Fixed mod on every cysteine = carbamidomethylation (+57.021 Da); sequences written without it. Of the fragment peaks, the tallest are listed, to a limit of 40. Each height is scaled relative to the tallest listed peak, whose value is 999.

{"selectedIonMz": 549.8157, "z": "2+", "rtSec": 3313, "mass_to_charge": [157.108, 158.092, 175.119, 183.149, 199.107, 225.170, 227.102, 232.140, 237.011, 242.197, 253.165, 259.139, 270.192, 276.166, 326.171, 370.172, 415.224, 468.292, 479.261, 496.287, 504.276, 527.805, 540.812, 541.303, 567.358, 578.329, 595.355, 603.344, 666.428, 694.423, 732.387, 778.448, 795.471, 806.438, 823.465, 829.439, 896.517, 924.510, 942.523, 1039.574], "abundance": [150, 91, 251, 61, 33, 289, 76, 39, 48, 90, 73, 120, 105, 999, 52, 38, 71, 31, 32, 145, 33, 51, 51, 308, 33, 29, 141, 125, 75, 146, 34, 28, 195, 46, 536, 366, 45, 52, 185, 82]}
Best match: RLPEVVETR
Confidence: 99%
Theoretical neutral mass: 1097.6193 Da
Error: -2.2 ppm
Share of listed intensity explained: 88%
Bond coverage: 8 of 8
From protein: D-isomer specific 2-hydroxyacid dehydrogenase family protein (SPO0632, Q5LVR8)
Protein's organism: Ruegeria pomeroyi
Order taken from the database: none
Fragment matches: 157.108 y_1-H2O, 158.092 y_1-NH3, 175.119 y_1, 199.107 internal PE-CO, 227.102 internal PE, 242.197 a_2, 253.165 b_2-NH3, 259.139 y_2-NH3, 270.192 b_2, 276.166 y_2, 326.171 internal PEV, 415.224 y_7^2+, 468.292 a_4, 479.261 b_4-NH3, 496.287 b_4, 504.276 y_4, 540.812 precursor-H2O^2+, 541.303 precursor-NH3^2+, 567.358 a_5, 578.329 b_5-NH3, 595.355 b_5, 603.344 y_5, 666.428 a_6, 694.423 b_6, 732.387 y_6, 795.471 a_7, 806.438 b_7-NH3, 823.465 b_7, 829.439 y_7, 896.517 a_8, 924.510 b_8, 942.523 y_8

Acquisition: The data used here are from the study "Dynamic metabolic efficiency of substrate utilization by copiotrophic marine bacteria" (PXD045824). Species listed for the study: Alteromonas macleodii and Ruegeria pomeroyi DSS-3. The sample: strain: DSS-3; material: cells; medium: acetate. The proteins had been digested by trypsin. The instrument in this experiment was Orbitrap Fusion.